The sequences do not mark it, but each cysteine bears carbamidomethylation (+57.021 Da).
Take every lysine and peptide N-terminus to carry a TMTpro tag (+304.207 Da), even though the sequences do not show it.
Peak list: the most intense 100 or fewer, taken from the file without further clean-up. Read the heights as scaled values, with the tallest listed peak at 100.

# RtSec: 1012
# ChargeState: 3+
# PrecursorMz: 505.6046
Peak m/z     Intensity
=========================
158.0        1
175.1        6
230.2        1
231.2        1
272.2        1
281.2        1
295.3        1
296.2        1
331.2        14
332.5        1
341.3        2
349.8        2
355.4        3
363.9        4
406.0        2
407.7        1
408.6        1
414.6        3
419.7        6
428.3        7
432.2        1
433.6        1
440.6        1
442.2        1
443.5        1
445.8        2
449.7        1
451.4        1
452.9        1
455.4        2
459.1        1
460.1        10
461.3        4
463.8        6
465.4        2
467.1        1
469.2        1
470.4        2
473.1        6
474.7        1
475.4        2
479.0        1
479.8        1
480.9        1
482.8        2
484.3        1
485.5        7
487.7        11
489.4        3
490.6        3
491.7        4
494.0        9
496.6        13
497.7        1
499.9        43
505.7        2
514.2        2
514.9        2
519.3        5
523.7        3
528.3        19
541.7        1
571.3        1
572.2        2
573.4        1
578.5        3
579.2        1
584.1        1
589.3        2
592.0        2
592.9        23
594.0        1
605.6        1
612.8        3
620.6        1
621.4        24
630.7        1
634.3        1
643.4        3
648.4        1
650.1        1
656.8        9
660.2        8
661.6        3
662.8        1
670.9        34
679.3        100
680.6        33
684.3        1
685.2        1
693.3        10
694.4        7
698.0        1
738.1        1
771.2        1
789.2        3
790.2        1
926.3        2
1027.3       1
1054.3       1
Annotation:
| m/z | ion |
|---|---|
| 175.1 | y1 |
| 331.2 | y3 |
| 460.1 | y4 |
| 660.2 | y6 |
| 789.2 | y7 |
| 363.9 | b3++ |
| 428.3 | b4++ |
| 592.9 | b7++ |
| 621.4 | b8++ |
| 670.9 | b9++ |
| 643.4 | y6-NH3 |
| 499.9 | prec-H2O+++ |
| 790.2 | y7 isotope |
Best hit: RQHEAEEGVR
Confidence: 99%
Formula: C56[13C]7H104N20[15N]2O21
Theoretical neutral mass: 1513.7922 Da
Backbone bonds with an ion: 6 of 9
Protein: Plectin (PLEC, Q15149)
Taxon: Homo sapiens
Measured neutral mass: 1513.792 Da

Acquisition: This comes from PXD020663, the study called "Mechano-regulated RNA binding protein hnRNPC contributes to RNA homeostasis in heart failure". Species of origin: Homo sapiens. Protein digestion was performed with trypsin. Instrument used: Orbitrap Fusion Lumos. Fragmentation used: CID. Expect fragment mass errors of up to 0.5 m/z.